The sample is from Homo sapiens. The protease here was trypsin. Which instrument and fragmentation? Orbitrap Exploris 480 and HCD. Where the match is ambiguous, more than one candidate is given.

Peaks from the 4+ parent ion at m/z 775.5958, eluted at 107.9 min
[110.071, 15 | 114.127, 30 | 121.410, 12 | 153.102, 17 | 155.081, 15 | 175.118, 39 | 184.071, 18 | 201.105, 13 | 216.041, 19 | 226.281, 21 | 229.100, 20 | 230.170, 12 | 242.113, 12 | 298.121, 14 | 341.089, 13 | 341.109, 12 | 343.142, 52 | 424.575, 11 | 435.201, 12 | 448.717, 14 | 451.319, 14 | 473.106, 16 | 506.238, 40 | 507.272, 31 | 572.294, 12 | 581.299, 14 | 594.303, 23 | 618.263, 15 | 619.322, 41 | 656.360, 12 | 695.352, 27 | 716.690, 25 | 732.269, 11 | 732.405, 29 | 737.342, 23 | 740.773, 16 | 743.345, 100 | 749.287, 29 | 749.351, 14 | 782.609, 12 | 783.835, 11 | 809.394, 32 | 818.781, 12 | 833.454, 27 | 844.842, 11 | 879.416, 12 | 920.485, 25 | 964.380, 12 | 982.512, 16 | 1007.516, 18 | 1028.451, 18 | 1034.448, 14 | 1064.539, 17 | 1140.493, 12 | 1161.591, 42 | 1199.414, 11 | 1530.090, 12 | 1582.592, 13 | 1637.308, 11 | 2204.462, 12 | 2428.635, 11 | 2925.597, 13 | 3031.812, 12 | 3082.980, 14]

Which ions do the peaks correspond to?
y1 = 175.118 | y3 = 435.201 | y4 = 506.238 | y5 = 619.322 | y6 = 732.405 | y7 = 833.454 | y8 = 920.485 | y9 = 1007.516 | y10 = 1064.539 | y11 = 1161.591 | y11++ = 581.299 | b2 = 507.272 | b3 = 594.303 | b4 = 695.352 | b5 = 809.394 | b8 = 1140.493 | y11-H2O++ = 572.294 | internal PGS = 242.113 | internal PMN = 343.142 | internal DNY(ph) = 473.106 | imm. Y(ph) = 216.041

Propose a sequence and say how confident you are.
(tmtpro)-SDSTNSEDNY(ph)VPMNPGSSTLLAMER
Confidence in the match: high

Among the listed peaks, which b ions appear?
b2, b3, b4, b5 and b8.

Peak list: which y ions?
y1, y3, y4, y5, y6, y7, y8, y9, y10 and y11.

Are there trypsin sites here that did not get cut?
Missed cleavages: none.